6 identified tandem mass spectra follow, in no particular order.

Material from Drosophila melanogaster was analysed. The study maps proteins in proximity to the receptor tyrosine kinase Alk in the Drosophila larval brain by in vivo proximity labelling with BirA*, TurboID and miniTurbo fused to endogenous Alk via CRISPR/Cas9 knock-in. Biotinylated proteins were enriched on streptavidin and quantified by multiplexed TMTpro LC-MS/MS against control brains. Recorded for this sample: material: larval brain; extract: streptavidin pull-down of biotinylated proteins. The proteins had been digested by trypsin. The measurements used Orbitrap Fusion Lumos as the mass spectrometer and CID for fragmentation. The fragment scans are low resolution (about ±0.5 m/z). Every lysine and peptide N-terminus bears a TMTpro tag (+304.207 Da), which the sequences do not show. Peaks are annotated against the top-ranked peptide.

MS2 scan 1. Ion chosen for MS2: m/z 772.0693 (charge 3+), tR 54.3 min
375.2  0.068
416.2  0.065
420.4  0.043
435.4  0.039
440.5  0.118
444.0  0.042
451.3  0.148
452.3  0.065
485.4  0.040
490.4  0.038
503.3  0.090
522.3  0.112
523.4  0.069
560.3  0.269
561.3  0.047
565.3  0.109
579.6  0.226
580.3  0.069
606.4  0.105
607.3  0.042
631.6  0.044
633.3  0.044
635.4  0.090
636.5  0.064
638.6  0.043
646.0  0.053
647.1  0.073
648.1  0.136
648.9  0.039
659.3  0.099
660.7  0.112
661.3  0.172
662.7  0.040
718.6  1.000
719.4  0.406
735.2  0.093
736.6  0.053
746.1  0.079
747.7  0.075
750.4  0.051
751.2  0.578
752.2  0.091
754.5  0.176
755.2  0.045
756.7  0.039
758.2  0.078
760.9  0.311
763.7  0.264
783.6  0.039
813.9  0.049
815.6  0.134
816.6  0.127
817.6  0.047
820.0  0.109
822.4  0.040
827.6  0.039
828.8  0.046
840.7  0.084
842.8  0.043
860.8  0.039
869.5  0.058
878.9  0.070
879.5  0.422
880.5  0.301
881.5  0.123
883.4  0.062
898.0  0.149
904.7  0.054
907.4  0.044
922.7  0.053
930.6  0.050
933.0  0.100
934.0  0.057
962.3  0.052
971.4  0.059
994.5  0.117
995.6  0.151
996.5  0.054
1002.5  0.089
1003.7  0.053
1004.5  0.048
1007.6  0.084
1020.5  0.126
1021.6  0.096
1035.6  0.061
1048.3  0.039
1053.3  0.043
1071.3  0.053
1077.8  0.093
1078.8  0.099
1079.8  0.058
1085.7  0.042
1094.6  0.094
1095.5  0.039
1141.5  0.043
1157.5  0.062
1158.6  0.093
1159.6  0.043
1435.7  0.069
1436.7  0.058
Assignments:
ion	m/z
y5 2+	440.5
y1	451.3
y2	522.3
y7 2+ or b8 2+	579.6
b3	606.4
b3 isotope	607.3
y3	635.4
y8 2+	648.1
b9 2+	661.3
b10 2+	718.6
b4	735.2
b12 2+	840.7
y5	879.5
y5 isotope	880.5
y6	994.5
b7-H2O	1002.5
b7-H2O isotope	1003.7
b7	1020.5
b7 isotope	1021.6
b10	1435.7
b10 isotope	1436.7
Candidates:
#1 EGDEVSVHYDPM(ox)IAK | 98%
Mods: oxidation on M12
Explained intensity: 35%
Backbone bonds with an ion: 8 of 14
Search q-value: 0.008
Protein: GM14617p (Mccc1, Q9V9T5)
Species: Drosophila melanogaster

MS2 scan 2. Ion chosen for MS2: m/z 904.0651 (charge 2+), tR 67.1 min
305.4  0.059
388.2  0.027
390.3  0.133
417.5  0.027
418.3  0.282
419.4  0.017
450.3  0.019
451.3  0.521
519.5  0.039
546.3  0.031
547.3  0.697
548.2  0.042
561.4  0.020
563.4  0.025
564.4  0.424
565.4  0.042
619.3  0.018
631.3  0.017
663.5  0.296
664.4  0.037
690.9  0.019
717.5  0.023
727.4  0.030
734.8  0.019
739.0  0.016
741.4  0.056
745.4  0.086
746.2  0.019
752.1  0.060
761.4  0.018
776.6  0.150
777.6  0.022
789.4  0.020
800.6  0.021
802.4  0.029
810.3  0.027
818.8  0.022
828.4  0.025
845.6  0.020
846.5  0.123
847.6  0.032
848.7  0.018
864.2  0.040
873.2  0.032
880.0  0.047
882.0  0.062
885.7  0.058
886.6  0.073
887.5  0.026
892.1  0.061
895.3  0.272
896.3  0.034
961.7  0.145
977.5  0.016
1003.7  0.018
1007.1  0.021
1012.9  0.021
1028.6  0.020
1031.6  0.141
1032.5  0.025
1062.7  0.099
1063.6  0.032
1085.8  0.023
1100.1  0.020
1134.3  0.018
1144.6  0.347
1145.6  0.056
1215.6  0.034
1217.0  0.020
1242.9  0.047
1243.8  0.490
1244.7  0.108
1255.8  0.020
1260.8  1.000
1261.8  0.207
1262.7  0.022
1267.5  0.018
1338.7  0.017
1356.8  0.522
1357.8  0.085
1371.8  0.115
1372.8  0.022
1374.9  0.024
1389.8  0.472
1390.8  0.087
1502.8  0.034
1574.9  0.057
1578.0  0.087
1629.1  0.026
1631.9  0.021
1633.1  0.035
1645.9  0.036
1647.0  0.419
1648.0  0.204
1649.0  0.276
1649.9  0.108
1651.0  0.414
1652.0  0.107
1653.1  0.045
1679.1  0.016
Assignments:
ion	m/z
a1	390.3
b1	418.3
b1 isotope	419.4
y1	451.3
y2-H2O	546.3
b2	547.3
b2 isotope	548.2
y2	564.4
y2 isotope	565.4
y3	663.5
y3 isotope	664.4
a4	717.5
b4-H2O	727.4
b4	745.4
b4 isotope	746.2
y4	776.6
y4 isotope	777.6
b5-H2O	828.4
b5	846.5
b5 isotope	847.6
precursor-H2O 2+	895.3
y6	961.7
b7	1031.6
b7 isotope	1032.5
y7	1062.7
y7 isotope	1063.6
b8	1144.6
b8 isotope	1145.6
y9-H2O	1242.9
b9	1243.8
b9 isotope	1244.7
y9	1260.8
y9 isotope	1261.8
b10	1356.8
b10 isotope	1357.8
y10-H2O	1371.8
y10	1389.8
y10 isotope	1390.8
Candidates:
#1 IEPTTGQIVLK | 99%
Mods: only the fixed ones
Explained intensity: 69%
Backbone bonds with an ion: 8 of 10
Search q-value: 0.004
Protein: Protein 4.1 homolog (cora, Q9V8R9)
Species: Drosophila melanogaster

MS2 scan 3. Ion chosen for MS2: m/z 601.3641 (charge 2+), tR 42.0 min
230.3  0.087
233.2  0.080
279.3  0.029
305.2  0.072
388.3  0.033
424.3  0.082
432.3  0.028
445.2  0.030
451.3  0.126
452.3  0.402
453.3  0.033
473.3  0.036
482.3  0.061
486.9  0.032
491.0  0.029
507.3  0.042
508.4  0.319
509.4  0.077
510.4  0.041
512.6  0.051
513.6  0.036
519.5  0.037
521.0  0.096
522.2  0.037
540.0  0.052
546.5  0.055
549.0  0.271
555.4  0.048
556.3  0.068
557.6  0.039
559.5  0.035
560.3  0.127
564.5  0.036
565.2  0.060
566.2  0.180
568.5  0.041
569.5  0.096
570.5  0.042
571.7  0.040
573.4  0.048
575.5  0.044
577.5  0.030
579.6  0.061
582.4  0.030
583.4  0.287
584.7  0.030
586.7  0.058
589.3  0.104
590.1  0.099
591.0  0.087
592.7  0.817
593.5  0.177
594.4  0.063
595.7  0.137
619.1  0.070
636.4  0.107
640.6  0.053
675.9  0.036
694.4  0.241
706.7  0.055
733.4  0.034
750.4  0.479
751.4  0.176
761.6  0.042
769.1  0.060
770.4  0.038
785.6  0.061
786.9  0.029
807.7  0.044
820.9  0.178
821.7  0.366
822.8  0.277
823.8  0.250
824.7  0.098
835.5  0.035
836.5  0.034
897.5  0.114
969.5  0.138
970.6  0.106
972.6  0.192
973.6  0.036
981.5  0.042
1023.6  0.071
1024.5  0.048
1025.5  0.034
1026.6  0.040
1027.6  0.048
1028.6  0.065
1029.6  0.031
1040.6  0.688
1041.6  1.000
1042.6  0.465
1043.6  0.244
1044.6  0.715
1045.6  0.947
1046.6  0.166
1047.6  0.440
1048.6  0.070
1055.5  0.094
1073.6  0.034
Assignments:
ion	m/z
a1	424.3
y1	451.3
b1	452.3
b1 isotope	453.3
y2	508.4
b3	566.2
precursor-H2O 2+	592.7
y4	636.4
b5	694.4
y6	750.4
b6	751.4
Candidates:
#1 FGGGAGK | 98%
Mods: only the fixed ones
Explained intensity: 22%
Backbone bonds with an ion: 4 of 6
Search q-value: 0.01

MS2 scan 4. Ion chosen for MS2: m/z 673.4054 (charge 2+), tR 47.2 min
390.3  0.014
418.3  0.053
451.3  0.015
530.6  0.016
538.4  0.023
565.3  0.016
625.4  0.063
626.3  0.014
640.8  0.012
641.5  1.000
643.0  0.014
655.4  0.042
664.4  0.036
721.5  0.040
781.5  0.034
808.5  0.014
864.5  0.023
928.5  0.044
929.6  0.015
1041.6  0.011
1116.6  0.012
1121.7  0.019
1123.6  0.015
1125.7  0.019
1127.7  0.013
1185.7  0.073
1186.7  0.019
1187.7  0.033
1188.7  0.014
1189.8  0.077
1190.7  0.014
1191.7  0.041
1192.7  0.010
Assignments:
ion	m/z
b1	418.3
y2	538.4
y3	625.4
y3 isotope	626.3
precursor-H2O 2+	664.4
b4	721.5
y5	781.5
b5	808.5
y6	928.5
y6 isotope	929.6
Candidates:
#1 LM(ox)GVSSK | 90%
Mods: oxidation on M2
Explained intensity: 18%
Backbone bonds with an ion: 4 of 6
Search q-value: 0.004
Protein: Protein still life, isoform SIF type 1 (sif, P91621)
Species: Drosophila melanogaster

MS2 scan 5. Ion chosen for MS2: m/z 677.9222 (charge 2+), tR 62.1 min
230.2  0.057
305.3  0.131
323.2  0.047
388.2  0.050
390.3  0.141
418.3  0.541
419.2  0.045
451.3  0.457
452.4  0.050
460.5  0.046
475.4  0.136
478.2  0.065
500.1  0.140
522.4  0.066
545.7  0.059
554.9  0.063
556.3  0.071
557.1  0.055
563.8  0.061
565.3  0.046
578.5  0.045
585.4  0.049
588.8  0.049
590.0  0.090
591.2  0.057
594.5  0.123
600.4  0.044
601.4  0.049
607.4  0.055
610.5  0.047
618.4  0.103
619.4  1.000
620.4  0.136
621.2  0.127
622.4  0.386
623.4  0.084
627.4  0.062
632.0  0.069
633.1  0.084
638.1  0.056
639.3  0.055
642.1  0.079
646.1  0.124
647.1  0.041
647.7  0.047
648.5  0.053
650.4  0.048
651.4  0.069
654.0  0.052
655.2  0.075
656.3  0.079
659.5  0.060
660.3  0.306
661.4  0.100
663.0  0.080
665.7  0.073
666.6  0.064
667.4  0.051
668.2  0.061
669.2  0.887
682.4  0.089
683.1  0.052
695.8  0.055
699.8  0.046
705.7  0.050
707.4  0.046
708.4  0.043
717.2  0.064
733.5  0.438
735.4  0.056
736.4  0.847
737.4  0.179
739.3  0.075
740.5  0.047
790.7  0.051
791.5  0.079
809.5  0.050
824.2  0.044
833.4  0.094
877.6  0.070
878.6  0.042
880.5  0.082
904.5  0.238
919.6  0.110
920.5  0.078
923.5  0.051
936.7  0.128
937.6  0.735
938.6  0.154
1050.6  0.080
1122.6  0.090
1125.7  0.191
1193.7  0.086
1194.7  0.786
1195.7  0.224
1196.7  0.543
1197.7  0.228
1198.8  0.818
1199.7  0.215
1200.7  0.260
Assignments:
ion	m/z
a1	390.3
b1	418.3
b1 isotope	419.2
y1	451.3
y1 isotope	452.4
b2	475.4
y2	522.4
a3	594.5
y3-H2O	601.4
y3	619.4
y3 isotope	620.4
b3	622.4
b3 isotope	623.4
precursor-H2O 2+	669.2
y4	733.5
b4	736.4
b4 isotope	737.4
b5	833.4
y5	880.5
b6	904.5
y6	937.6
y6 isotope	938.6
Candidates:
#1 LGFNPAK | 99%
Mods: only the fixed ones
Explained intensity: 46%
Backbone bonds with an ion: 6 of 6
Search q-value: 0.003
Protein: Elongation factor 1 alpha-like factor (eRF3, P91944)
Species: Drosophila melanogaster

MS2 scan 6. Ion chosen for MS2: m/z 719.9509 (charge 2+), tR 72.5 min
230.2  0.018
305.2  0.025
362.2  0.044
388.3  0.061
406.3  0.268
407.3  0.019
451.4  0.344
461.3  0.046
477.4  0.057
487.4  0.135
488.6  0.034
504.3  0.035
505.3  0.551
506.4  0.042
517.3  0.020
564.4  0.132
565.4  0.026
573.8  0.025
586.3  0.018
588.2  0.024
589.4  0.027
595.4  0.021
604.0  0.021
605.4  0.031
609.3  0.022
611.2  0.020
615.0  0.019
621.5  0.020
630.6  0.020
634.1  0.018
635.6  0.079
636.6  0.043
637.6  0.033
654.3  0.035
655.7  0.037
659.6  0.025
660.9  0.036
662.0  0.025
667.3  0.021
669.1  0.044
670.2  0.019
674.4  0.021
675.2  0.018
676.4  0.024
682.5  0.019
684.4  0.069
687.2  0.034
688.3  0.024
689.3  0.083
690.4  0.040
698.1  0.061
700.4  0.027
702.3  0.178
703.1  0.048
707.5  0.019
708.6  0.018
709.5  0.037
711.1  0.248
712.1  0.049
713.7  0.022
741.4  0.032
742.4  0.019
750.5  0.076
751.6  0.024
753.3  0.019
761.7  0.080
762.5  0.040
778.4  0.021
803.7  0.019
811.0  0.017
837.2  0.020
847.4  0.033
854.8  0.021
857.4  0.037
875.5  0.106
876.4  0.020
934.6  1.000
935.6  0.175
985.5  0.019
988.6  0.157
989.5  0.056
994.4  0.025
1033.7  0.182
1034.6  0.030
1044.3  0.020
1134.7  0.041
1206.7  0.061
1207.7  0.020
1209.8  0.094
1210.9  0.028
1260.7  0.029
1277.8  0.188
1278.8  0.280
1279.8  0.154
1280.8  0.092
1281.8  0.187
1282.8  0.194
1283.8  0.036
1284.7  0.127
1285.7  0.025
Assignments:
ion	m/z
b1	406.3
b1 isotope	407.3
y1	451.4
a2	477.4
b2-H2O	487.4
b2-H2O isotope	488.6
b2	505.3
b2 isotope	506.4
y2	564.4
y2 isotope	565.4
b4	689.3
b4 isotope	690.4
precursor-H2O 2+	711.1
y3	750.5
y3 isotope	751.6
b5	875.5
b5 isotope	876.4
y5	934.6
y5 isotope	935.6
b6	988.6
b6 isotope	989.5
y6	1033.7
y6 isotope	1034.6
Candidates:
#1 TVPSWLK | 98%
Mods: only the fixed ones
Explained intensity: 52%
Backbone bonds with an ion: 5 of 6
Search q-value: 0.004
Protein: Small ribosomal subunit protein uS15 (RpS13, Q03334)
Species: Drosophila melanogaster